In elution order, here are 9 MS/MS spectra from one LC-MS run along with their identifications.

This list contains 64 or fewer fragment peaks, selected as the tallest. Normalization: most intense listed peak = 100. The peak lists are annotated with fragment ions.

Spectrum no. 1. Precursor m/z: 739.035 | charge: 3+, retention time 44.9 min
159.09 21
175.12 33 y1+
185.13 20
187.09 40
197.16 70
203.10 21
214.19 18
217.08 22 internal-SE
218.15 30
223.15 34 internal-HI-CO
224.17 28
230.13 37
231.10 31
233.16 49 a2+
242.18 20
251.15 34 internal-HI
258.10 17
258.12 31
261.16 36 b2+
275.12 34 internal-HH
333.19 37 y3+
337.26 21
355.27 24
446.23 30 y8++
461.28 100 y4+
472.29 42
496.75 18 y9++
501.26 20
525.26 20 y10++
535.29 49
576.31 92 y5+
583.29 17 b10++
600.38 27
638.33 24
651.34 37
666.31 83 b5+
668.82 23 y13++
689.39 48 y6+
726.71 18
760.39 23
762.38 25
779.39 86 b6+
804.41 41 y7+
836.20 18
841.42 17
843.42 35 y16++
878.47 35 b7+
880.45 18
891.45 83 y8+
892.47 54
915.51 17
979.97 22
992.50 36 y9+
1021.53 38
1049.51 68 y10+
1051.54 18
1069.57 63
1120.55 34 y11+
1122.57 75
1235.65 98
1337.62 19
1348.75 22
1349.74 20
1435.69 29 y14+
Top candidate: LFMHHIVSEAGTSDIDKTGR selected as M+1 0.99
Backbone bonds with an ion: 15 of 19
Precursor neutral mass: 2214.083 Da (M+1 peak)

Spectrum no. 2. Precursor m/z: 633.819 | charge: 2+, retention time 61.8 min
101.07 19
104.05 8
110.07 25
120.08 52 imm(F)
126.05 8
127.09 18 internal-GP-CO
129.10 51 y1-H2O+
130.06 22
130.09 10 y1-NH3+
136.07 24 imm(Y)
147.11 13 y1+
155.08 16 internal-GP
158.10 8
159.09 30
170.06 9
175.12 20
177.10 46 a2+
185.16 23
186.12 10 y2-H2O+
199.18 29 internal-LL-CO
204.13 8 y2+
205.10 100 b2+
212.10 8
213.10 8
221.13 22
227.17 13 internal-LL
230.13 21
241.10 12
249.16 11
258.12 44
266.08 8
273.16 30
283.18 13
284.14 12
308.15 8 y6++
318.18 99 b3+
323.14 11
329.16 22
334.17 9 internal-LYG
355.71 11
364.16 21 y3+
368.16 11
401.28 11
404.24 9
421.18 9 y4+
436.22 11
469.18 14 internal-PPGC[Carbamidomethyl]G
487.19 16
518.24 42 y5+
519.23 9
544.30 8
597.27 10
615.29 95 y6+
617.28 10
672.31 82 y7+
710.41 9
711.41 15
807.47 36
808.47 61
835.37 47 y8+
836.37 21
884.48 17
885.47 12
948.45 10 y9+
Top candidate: GFLLYGPPGC[Carbamidomethyl]GK selected as M+1 0.99
Backbone bonds with an ion: 10 of 11
Precursor neutral mass: 1265.623 Da (M+1 peak)

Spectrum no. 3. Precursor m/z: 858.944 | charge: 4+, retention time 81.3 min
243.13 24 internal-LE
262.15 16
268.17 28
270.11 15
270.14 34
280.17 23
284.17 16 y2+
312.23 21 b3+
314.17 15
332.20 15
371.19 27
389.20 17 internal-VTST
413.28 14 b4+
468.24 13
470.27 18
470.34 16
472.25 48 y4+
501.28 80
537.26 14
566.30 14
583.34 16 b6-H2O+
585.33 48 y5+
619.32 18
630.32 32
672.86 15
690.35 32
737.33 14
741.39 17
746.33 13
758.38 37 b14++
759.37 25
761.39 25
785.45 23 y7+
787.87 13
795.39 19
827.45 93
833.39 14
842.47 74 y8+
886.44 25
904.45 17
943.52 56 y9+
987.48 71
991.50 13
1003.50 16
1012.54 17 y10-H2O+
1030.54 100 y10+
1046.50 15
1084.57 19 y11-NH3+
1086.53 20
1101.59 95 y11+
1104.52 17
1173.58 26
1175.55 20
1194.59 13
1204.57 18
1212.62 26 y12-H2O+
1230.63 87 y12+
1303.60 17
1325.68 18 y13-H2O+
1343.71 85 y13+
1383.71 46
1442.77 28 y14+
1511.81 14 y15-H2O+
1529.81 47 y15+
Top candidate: VLVTSTVKPDMSEQGETVSVLEASTGTVLSTHK selected as M+2 0.90
Backbone bonds with an ion: 15 of 32
Precursor neutral mass: 3431.747 Da (M+2 peak)

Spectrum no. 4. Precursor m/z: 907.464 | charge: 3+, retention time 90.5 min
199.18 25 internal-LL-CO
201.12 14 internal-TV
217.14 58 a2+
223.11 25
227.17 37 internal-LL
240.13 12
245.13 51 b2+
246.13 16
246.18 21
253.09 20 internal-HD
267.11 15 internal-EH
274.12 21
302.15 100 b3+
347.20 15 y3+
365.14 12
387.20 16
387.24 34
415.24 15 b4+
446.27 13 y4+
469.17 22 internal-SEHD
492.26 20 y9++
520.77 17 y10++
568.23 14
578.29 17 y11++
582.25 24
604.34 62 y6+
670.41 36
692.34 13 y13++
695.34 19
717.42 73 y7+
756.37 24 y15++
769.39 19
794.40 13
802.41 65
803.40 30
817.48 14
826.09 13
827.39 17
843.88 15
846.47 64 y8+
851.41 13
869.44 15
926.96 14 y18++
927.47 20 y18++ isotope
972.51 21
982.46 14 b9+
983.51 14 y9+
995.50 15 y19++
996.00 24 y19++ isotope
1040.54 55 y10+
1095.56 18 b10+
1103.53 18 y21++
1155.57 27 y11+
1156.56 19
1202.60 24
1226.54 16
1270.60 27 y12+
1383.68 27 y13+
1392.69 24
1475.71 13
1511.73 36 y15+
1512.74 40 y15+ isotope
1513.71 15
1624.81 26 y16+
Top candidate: LMGIVSEHDLLGALDDGHELGTVTAR selected as M+1 0.99
Backbone bonds with an ion: 19 of 25
Precursor neutral mass: 2719.370 Da (M+1 peak)

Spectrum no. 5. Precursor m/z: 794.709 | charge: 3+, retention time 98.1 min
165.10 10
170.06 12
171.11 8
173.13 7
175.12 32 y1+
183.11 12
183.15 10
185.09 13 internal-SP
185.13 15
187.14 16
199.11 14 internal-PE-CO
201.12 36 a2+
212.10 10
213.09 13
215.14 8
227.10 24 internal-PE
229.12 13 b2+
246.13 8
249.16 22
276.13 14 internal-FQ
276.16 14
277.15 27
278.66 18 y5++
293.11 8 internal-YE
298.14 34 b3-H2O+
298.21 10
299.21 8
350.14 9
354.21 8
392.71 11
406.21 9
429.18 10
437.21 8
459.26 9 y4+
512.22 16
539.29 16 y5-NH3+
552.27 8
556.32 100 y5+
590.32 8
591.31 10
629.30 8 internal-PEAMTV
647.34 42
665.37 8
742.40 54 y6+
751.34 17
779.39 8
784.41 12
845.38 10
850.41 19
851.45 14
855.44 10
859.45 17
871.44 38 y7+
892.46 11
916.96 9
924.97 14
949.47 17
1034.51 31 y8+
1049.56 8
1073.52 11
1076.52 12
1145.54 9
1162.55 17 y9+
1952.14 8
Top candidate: EVSPEAMTVFQQYEWPGNIR selected as M+1 0.90
Backbone bonds with an ion: 8 of 19
Precursor neutral mass: 2381.105 Da (M+1 peak)

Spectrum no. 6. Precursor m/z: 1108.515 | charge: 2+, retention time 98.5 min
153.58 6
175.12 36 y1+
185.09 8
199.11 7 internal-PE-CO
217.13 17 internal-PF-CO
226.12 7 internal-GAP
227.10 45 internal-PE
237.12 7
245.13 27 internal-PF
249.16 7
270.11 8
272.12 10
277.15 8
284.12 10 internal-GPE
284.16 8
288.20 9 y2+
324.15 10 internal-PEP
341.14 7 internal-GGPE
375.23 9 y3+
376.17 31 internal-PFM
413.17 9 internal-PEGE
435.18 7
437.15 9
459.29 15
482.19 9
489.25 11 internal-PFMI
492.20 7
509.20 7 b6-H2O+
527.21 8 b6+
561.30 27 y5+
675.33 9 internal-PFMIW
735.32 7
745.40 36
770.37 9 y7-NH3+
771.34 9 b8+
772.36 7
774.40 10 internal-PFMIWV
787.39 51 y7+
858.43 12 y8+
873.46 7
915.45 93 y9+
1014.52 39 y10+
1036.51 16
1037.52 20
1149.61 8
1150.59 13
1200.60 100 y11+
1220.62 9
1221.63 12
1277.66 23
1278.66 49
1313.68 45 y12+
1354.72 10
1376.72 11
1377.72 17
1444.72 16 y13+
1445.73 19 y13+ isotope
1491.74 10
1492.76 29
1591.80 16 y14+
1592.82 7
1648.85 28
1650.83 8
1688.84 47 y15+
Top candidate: ADGGPEPFMIWVGAPEGESIR selected as M+1 0.90
Backbone bonds with an ion: 13 of 20
Precursor neutral mass: 2215.015 Da (M+1 peak)

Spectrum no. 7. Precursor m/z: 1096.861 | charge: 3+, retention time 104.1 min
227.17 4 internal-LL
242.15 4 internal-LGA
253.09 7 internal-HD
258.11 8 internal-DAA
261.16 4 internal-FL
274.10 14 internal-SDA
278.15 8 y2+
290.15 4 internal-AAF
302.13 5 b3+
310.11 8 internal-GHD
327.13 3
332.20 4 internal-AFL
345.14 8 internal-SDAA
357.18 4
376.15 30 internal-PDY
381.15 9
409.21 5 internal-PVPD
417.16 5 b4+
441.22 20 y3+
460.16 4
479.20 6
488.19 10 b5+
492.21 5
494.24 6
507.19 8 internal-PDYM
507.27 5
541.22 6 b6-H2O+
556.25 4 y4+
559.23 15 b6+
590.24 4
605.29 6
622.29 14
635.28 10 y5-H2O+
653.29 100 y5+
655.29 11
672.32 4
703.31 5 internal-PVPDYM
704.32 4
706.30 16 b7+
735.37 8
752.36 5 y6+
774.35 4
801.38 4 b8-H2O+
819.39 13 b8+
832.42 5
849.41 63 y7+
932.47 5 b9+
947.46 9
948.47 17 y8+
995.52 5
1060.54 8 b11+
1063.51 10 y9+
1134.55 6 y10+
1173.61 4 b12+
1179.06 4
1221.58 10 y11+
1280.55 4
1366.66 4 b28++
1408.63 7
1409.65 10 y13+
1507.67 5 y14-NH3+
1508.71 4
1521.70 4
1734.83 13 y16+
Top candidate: DVSDAAFLLGAIAGHDPLDSTSADVPVPDYMK selected as M+1 0.99
Backbone bonds with an ion: 21 of 31
Precursor neutral mass: 3287.561 Da (M+1 peak)

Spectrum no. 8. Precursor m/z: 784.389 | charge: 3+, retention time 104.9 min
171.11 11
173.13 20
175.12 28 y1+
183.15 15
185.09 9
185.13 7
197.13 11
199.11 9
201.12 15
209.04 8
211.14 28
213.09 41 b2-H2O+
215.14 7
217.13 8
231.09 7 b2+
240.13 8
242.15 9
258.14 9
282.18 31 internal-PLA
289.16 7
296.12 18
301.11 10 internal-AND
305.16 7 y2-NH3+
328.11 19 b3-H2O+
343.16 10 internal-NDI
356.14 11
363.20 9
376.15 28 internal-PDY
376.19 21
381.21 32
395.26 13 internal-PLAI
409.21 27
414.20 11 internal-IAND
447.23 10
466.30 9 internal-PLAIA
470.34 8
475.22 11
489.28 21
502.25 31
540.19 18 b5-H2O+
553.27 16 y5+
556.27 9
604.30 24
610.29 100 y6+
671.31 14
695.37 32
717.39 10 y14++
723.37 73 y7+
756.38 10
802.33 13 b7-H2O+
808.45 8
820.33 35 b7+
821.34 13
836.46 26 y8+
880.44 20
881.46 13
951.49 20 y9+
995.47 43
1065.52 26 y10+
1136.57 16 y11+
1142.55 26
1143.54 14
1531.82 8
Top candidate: ETDPDYVPLAIANDILGGSSFR selected as M+1 0.99
Backbone bonds with an ion: 11 of 21
Precursor neutral mass: 2350.145 Da (M+1 peak)

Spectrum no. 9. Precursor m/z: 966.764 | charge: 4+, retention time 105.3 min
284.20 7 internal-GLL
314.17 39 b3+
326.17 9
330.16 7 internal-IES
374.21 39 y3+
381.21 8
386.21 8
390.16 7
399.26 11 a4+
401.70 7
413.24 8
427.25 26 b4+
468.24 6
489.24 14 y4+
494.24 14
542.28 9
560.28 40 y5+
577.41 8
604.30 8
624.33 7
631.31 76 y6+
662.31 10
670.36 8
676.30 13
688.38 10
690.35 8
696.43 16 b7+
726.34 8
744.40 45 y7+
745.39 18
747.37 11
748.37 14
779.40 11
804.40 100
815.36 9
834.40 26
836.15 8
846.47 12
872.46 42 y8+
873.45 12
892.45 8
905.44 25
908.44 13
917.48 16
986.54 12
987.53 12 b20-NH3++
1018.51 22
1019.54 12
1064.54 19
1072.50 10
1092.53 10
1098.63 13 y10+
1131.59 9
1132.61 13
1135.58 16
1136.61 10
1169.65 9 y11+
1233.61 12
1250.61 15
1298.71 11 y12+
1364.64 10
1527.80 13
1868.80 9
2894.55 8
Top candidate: ALELVGLLAGSSPKPADEIESMKDLEALLQLAADAQR selected as M+1 0.90
Backbone bonds with an ion: 12 of 36
Precursor neutral mass: 3863.027 Da (M+1 peak)

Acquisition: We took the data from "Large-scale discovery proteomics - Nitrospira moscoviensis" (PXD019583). Species: Nitrospira moscoviensis. Deep discovery proteomics of the nitrite-oxidizing bacterium Nitrospira moscoviensis grown on nitrite in a membrane bioreactor, to confirm expression of a genome-scale metabolic model. A soluble/whole-cell protein digest was split into 8 high pH reversed-phase fractions, and a membrane protein fraction was digested with five protease schemes; each was injected in duplicate. Recorded for this sample: run type: fraction series; strain: M-1; genome: NZ_CP011801.1; material: cells; medium: NOB mineral salts medium with nitrite; setting: membrane bioreactor, steady state; extract: soluble protein fraction, high pH reversed-phase fractionated; fraction: high pH fraction 6. Peptides were generated by digestion with trypsin. Measured on Q Exactive.